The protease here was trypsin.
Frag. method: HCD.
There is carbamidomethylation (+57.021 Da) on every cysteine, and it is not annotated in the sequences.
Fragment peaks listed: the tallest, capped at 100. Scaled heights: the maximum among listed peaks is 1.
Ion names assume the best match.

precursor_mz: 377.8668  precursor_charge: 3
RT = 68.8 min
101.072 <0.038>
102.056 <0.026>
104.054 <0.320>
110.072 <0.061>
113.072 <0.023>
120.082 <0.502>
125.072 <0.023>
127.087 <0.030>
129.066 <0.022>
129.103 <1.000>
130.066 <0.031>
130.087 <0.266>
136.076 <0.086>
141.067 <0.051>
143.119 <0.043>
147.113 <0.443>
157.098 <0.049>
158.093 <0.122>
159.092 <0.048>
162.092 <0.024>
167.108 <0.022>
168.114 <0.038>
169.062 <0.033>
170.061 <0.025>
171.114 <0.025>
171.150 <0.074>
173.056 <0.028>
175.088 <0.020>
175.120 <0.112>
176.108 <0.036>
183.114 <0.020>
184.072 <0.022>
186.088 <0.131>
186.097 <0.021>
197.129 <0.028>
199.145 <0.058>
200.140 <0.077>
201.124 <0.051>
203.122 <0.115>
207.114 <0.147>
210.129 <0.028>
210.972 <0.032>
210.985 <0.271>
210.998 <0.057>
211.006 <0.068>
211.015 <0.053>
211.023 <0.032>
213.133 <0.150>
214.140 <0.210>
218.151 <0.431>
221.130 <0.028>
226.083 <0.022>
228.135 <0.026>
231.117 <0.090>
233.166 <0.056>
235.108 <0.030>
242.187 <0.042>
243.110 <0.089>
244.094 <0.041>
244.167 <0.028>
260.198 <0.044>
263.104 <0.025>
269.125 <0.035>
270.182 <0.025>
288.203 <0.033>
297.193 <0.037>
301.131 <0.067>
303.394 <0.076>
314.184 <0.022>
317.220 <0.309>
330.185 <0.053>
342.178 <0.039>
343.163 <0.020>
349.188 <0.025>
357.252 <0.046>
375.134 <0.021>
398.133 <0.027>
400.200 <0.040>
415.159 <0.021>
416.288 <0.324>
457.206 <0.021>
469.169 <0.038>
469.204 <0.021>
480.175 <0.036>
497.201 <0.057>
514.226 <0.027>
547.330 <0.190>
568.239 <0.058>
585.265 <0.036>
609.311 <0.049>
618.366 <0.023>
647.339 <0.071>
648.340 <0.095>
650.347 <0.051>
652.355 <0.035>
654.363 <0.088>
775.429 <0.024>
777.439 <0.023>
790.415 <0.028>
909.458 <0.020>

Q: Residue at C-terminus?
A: The residue is lysine (K).

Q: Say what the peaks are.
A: y1-H2O+ at 129.103, y1+ at 147.113, y2+ at 218.151, y4+ at 416.288, imm. M at 104.054, y3+ at 317.220, y1-NH3+ at 130.087, y5+ at 547.330, b2+ at 186.088, a2+ at 158.093, b3+ at 243.110, y2-H2O+ at 200.140, b7-NH3+ at 568.239, b6-NH3+ at 497.201, int MVV at 330.185, y2-NH3+ at 201.124, int DGA at 244.094, b4+ at 342.178, b7+ at 585.265, b2-NH3+ at 169.062, y8+ at 790.415, b6+ at 514.226, int AGV at 228.135, int VVA at 270.182, y6+ at 618.366, a4+ at 314.184, b3-NH3+ at 226.083, int DGAM at 375.134, b5+ at 457.206, int AGVD at 343.163

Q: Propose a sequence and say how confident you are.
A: NAGVDGAMVVAK
How sure: 99%

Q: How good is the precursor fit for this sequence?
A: Theoretical m/z 377.8657; mass error +2.8 ppm.

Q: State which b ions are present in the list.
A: b2, b3, b4, b5, b6 and b7.

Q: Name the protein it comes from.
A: Heat shock protein 60A (Hsp60A, O02649), residues 478 to 489; it is shared, with other genes numbering 1.

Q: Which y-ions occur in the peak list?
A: y1, y2, y3, y4, y5, y6 and y8.